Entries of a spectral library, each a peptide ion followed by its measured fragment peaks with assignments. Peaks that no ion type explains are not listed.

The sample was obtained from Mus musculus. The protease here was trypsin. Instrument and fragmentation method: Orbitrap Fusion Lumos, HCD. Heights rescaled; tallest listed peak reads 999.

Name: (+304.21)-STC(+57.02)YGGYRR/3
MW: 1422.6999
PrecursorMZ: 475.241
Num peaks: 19
112.087 204 imm(R-NH3)
136.076 934 imm(Y)
158.092 93 y1-NH3+
175.119 999 y1+
304.667 92 y5++
305.215 128 cleaved tag
386.198 157 y6++
392.246 248 b1+
466.215 106 y7++
493.294 383 b2+
516.737 119 y8++
534.279 200 y4-NH3+
591.300 834 y5-NH3+
608.326 237 y5+
653.325 348 b3+
754.362 492 y6-NH3+
771.392 86 y6+
914.396 279 y7-NH3+
1015.442 323 y8-NH3+
Estimated confidence: 99%

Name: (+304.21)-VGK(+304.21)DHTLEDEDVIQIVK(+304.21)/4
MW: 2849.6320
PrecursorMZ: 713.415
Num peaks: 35
101.071 27 imm(Q)
110.071 19 imm(H)
214.155 25 int. IQ-CO
242.150 48 int. IQ
275.698 15 y2++
305.214 25 cleaved tag
382.569 19 b5+++
404.282 23 b1+
416.251 44 b6+++
451.320 326 y1+
453.947 25 b7+++
496.961 90 b8+++
504.820 54 b4++
535.303 129 b9+++
550.389 412 y2+
573.350 72 b5++
578.317 97 b10+++
616.659 999 b11+++
623.874 57 b6++
649.682 120 b12+++
663.473 176 y3+
680.416 54 b7++
744.938 43 b8++
773.516 21 y4-H2O+
774.505 68 y4-NH3+
791.532 83 y4+
802.451 81 b9++
866.973 33 b10++
904.617 22 y5+
915.478 27 b11-H2O++
924.486 442 b11++
974.020 194 b12++
1008.635 28 b4+
1030.562 70 b13++
1094.591 27 b14++
Estimated confidence: 99%

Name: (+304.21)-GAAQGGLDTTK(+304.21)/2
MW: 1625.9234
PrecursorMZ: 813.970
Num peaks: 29
305.215 440 cleaved tag
362.237 332 b1+
405.279 221 a2+
433.273 677 b2+
451.320 808 y1+
476.314 162 a3+
504.311 642 b3+
552.368 419 y2+
604.377 152 a4+
632.370 790 b4+
653.417 879 y3+
661.396 116 a5+
689.393 460 b5+
746.413 386 b6+
768.444 304 y4+
804.964 317 precursor-H2O++
831.503 157 a7+
859.498 354 b7+
881.534 188 y5+
938.549 159 y6+
974.523 999 b8+
995.570 713 y7+
1075.573 168 b9+
1106.598 128 y8-NH3+
1123.624 184 y8+
1158.611 109 b10-H2O+
1176.620 356 b10+
1194.663 487 y9+
1265.708 136 y10+
Estimated confidence: 99%

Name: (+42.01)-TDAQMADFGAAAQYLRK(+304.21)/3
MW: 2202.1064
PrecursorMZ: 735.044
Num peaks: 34
101.071 64 imm(Q)
120.081 42 imm(F)
159.077 132 int. DA-CO
187.071 194 int. DA
200.103 165 int. AQ
241.082 866 b2-H2O+
259.093 178 b2+
260.107 49 int. QM
302.135 294 a3+
305.215 82 cleaved tag
315.130 201 int. DAQ
318.111 56 int. MAD
330.130 855 b3+
440.178 107 b4-H2O+
451.320 138 y1+
458.189 290 b4+
541.836 108 y6++
577.355 173 y7++
589.229 165 b5+
590.396 48 y2-NH3+
612.873 157 y8++
641.384 560 y9++
703.479 43 y3-NH3+
714.919 840 y10++
772.432 664 y11++
807.951 999 y12++
866.542 65 y4-NH3+
873.471 632 y13++
883.566 61 y4+
928.987 141 y14-NH3++
937.500 134 y14++
1082.665 96 y6+
1153.703 90 y7+
1281.763 91 y9+
Estimated confidence: 99%